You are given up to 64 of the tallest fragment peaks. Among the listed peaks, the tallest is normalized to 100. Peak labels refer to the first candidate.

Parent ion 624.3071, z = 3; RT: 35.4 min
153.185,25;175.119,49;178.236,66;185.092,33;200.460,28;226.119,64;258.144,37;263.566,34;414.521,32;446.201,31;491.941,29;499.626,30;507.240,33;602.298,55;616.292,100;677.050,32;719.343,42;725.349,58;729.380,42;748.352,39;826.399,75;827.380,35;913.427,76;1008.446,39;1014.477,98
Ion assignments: 258.144: internal TGV, 616.292: b6, 725.349: y6, 729.380: b7, 826.399: y7, 913.427: y8, 1014.477: y9
Proposed sequence: DDKTGVIQTSTEQSFSK
P(correct): 90%
Elemental formula: C78H127N21O32; Theoretical neutral mass: 1869.8956 Da; Error: +2.1 ppm; Bonds covered: 6 of 16; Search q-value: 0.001; Protein: Microtubule-associated protein 2 (Map2, P20357); Organism: Mus musculus

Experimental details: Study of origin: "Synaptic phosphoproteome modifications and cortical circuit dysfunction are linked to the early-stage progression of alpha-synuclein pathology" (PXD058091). Sample: Mus musculus. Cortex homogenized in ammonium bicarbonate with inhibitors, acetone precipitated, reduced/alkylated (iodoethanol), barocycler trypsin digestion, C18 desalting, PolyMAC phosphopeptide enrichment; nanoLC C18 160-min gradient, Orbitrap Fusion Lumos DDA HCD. Sample conditions: strain: C57; material: sensorimotor cortex homogenate; treatment: alpha-synuclein preformed fibrils; time: 3 months post-injection; extract: phosphopeptide enrichment (PolyMAC). Proteolytic enzyme: trypsin. Spectra were acquired by HCD fragmentation; the instrument was Orbitrap Fusion Lumos.